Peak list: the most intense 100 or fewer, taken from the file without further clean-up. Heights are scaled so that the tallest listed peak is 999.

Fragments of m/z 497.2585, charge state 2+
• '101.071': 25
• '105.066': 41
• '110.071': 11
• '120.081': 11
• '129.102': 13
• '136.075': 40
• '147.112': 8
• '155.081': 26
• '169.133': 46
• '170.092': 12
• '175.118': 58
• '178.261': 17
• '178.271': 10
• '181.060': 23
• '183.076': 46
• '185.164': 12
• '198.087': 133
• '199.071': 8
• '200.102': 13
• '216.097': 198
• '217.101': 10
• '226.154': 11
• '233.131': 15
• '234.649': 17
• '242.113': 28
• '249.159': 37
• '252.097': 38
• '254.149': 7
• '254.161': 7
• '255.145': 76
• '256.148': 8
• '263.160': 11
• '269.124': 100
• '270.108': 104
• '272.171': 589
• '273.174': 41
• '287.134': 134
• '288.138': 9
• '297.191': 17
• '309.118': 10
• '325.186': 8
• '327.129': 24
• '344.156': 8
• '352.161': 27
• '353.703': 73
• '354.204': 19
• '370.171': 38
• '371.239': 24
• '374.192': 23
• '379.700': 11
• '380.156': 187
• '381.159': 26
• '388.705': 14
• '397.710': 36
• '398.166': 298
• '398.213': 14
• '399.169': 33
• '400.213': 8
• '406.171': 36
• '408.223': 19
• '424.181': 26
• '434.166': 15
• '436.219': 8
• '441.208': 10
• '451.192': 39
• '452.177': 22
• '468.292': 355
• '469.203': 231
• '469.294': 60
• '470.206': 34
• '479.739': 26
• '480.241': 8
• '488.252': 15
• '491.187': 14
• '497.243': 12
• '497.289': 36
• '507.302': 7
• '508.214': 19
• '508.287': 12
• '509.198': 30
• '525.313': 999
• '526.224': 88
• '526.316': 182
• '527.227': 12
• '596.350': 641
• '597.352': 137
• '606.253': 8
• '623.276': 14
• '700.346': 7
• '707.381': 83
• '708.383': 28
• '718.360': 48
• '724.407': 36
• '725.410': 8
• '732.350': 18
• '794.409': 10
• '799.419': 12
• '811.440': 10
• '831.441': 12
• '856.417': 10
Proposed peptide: (-17.03)-QASQAGPVPR
Probability correct: 99%
Modifications: cyclisation to pyroglutamate on the N-terminus | Formula: C42H68N14O14 | Calculated mass: 992.5039 Da | Error: -1.5 ppm | Share of listed intensity explained: 86% | Backbone bonds with an ion: 8 of 9 | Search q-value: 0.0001 | From protein: Synapsin-1 (SYN1, A0A096NAC9) | Residues: 603-612 | Measured neutral mass: 992.502 Da | Order taken from the database: Q1-A2
Marked peaks: 101.071 immonium Q | 155.081 a2 | 175.118 y1 | 183.076 b2 | 198.087 int SQ-H2O | 200.102 int QA | 216.097 int SQ | 217.101 int SQ 13C | 242.113 a3 | 252.097 b3-H2O | 254.149 int GPV | 254.161 y2-H2O | 255.145 y2-NH3 | 256.148 y2-NH3 13C | 263.160 y5(2+) | 269.124 int ASQ-H2O | 270.108 b3 | 272.171 y2 | 273.174 y2 13C | 287.134 int ASQ | 288.138 int ASQ 13C | 325.186 int AGPV | 344.156 int SQAG | 370.171 a4 | 371.239 y3 | 380.156 b4-H2O | 381.159 b4-H2O 13C | 397.710 y8-NH3(2+) | 398.166 b4 | 398.213 y8-NH3(2+) 13C | 399.169 b4 13C | 441.208 a5 | 451.192 b5-H2O | 452.177 b5-NH3 | 468.292 y4 | 469.203 b5 | 469.294 y4 13C | 470.206 b5 13C | 488.252 precursor-H2O(2+) | 508.214 b6-H2O | 508.287 y5-NH3 | 509.198 b6-NH3 | 525.313 y5 | 526.224 b6 | 526.316 y5 13C | 527.227 b6 13C | 596.350 y6 | 597.352 y6 13C | 606.253 b7-NH3 | 623.276 b7 | 707.381 y7-NH3 | 708.383 y7-NH3 13C | 724.407 y7 | 725.410 y7 13C | 794.409 y8-NH3 | 811.440 y8

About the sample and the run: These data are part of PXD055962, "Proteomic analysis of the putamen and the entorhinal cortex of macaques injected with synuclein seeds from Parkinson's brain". The protease used was trypsin. Peptides were fragmented with HCD and the spectra were recorded on Orbitrap Fusion Lumos.